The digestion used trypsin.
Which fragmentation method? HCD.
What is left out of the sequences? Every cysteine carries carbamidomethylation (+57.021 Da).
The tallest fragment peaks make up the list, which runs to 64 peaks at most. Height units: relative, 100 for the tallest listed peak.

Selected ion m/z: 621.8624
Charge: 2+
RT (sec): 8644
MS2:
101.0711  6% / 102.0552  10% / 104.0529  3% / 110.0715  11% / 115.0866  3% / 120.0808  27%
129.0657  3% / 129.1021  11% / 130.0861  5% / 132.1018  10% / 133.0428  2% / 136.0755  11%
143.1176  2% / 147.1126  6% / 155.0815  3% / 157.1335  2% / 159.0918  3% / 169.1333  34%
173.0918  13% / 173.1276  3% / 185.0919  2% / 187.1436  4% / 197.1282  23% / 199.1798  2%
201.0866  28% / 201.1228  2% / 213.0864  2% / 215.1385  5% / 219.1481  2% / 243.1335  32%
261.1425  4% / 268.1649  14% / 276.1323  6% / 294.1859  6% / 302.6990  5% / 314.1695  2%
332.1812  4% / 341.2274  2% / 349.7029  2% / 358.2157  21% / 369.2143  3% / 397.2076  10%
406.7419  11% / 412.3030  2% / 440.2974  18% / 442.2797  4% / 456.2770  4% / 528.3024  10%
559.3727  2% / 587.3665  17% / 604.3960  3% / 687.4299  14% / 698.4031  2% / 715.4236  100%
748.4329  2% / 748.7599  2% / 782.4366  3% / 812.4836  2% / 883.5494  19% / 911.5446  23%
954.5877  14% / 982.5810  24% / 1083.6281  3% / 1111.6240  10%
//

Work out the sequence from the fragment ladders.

Since the precursor at m/z 621.8624 has charge 2+, its neutral mass is 1241.710 Da.

Take water plus a proton (19.018) as the start and read the y series from the C-terminus:
y1 132.1018: +113.0840 = L/I
y2 261.1425: +129.0407 = E
y3 332.1812: +71.0387 = A
y5 528.3024: +196.1212 = a gap, perhaps P + V
Between the last y ion and the whole peptide (MH+): 714.42 = an unread stretch

The b series goes from the N-terminus, and its starting value is a proton (1.007):
b? 341.2274: +340.2201 = an unread stretch
b? 440.2974: +99.0700 = V
b? 587.3665: +147.0691 = F
b? 715.4236: +128.0571 = Q
b? 812.4836: +97.0600 = P
b? 911.5446: +99.0610 = V
b? 982.5810: +71.0364 = A
b? 1111.6240: +129.0430 = E
Delta mass, final b ion to full peptide (MH+ minus water): 113.08 = L/I

Result: [340.2201]VFQPVAEL, incomplete where a mass is shown. I and L are not distinguished.

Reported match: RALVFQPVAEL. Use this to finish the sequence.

RAL weighs 340.222, for the gap of 340.2201.
Calculated mass 1241.713 Da; observed 1241.710 Da.

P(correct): 99%
Fragment ions:
* 101.0711 = imm. Q
* 102.0552 = imm. E
* 120.0808 = imm. F
* 132.1018 = y1
* 169.1333 = internal-PV-CO
* 173.0918 = internal-AE-CO
* 197.1282 = internal-PV
* 201.0866 = internal-AE
* 243.1335 = y2-H2O
* 261.1425 = y2
* 268.1649 = internal-PVA
* 276.1323 = internal-FQ
* 294.1859 = b5++
* 314.1695 = y3-H2O
* 332.1812 = y3
* 341.2274 = b3
* 349.7029 = b6-NH3++
* 358.2157 = b6++
* 397.2076 = internal-PVAE
* 406.7419 = b7++
* 412.3030 = a4
* 440.2974 = b4
* 456.2770 = b8++
* 528.3024 = y5
* 559.3727 = a5
* 587.3665 = b5
* 687.4299 = a6
* 698.4031 = b6-NH3
* 715.4236 = b6
* 812.4836 = b7
* 883.5494 = a8
* 911.5446 = b8
* 954.5877 = a9
* 982.5810 = b9
* 1083.6281 = a10
* 1111.6240 = b10